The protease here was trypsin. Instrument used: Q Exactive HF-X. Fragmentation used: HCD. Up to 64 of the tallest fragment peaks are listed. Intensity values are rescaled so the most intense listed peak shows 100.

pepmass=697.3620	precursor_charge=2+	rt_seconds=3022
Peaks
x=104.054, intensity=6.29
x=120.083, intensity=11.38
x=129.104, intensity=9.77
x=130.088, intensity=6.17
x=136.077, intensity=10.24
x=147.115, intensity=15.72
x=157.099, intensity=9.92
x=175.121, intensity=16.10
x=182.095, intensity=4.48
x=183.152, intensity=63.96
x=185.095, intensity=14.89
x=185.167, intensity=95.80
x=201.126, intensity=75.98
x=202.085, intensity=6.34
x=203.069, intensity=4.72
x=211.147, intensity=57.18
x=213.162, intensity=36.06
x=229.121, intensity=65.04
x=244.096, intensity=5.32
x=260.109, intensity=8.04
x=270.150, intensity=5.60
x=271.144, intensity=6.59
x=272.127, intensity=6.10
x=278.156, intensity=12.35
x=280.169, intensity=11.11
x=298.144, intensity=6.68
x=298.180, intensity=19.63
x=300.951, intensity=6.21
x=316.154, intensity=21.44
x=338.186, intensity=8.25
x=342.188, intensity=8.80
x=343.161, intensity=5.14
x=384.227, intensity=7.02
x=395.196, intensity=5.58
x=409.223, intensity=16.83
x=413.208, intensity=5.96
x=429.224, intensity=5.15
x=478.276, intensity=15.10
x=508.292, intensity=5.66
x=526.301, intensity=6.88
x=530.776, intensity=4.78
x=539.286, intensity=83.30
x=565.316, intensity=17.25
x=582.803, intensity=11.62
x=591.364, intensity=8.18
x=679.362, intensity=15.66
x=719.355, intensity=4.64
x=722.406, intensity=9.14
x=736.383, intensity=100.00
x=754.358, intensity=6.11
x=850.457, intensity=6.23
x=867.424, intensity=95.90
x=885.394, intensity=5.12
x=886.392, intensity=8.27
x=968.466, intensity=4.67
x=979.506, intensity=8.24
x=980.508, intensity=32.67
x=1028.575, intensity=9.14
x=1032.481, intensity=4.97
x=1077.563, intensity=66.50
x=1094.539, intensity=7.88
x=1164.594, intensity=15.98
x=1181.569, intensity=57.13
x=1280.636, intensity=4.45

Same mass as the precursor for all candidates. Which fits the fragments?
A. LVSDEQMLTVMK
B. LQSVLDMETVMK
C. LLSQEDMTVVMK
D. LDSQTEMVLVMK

A

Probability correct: 0.90
What each peak is: 104.054 = imm. M, 129.104 = y1-H2O, 130.088 = y1-NH3, 147.115 = y1, 185.167 = a2, 213.162 = b2, 278.156 = y2, 478.276 = y4, 591.364 = y5, 722.406 = y6, 850.457 = y7, 979.506 = y8, 1094.539 = y9, 1181.569 = y10, 1280.636 = y11
Likely interfering peptide: DLSPLMGNGVAYR/2 at m/z 696.86, with 175.121 = y1, 229.121 = b2, 316.154 = b3, 338.186 = y2, 409.223 = y3, 413.208 = b4, 508.292 = y4, 565.316 = y5, 679.362 = y6, 736.383 = y7, 867.424 = y8, 980.508 = y9, 1077.563 = y10, 1164.594 = y11